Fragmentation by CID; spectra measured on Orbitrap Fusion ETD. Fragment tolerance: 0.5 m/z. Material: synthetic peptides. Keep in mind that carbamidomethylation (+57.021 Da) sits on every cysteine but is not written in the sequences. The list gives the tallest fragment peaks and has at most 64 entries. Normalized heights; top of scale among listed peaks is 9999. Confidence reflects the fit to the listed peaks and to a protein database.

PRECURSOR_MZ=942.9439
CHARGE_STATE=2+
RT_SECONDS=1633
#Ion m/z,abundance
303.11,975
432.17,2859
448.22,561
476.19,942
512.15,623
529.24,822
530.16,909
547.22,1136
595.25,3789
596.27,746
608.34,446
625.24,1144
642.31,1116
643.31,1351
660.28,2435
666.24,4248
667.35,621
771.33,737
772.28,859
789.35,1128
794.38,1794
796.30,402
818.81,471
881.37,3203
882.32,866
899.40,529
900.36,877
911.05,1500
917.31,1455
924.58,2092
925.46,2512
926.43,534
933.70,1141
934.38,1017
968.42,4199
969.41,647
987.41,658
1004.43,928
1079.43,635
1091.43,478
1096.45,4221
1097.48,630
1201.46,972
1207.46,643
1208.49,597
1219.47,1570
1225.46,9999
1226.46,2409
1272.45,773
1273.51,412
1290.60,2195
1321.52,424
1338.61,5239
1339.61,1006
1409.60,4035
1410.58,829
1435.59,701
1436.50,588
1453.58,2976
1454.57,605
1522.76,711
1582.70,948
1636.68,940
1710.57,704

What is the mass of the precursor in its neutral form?
1883.873 Da, calculated as (m/z − 1.00728) × 2.

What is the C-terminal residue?
R (arginine).

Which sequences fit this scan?
TM(ox)NLAIEQSSQAYEQR (near certain)

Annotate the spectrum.
303.11 = y2, 432.17 = y3, 595.25 = y4, 666.24 = y5, 794.38 = y6, 881.37 = y7, 968.42 = y8, 1096.45 = y9, 1225.46 = y10, 1338.61 = y11, 1409.60 = y12, 1522.76 = y13, 1636.68 = y14, 818.81 = y14^2, 476.19 = b4, 547.22 = b5, 660.28 = b6, 789.35 = b7, 917.31 = b8, 1004.43 = b9, 1091.43 = b10, 1219.47 = b11, 1290.60 = b12, 1453.58 = b13, 1582.70 = b14, 1710.57 = b15, 1079.43 = y9-NH3, 1207.46 = y10-H2O, 1321.52 = y11-NH3, 529.24 = b5-H2O, 530.16 = b5-NH3, 642.31 = b6-H2O, 643.31 = b6-NH3, 771.33 = b7-H2O, 772.28 = b7-NH3, 899.40 = b8-H2O, 900.36 = b8-NH3, 987.41 = b9-NH3, 1201.46 = b11-H2O, 1272.45 = b12-H2O, 1435.59 = b13-H2O, 448.22 = a4, 933.70 = p-H2O^2, 596.27 = y4 iso1, 667.35 = y5 iso1, 882.32 = y7 iso1, 969.41 = y8 iso1, 1097.48 = y9 iso1, 1226.46 = y10 iso1, 1339.61 = y11 iso1, 1410.58 = y12 iso1, 1454.57 = b13 iso1

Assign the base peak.
Peak at m/z 1225.46, assigned y10: the last 10 residues (EQSSQAYEQR), charge 1+.

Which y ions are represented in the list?
y2, y3, y4, y5, y6, y7, y8, y9, y10, y11, y12, y13 and y14.

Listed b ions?
b4, b5, b6, b7, b8, b9, b10, b11, b12, b13, b14 and b15.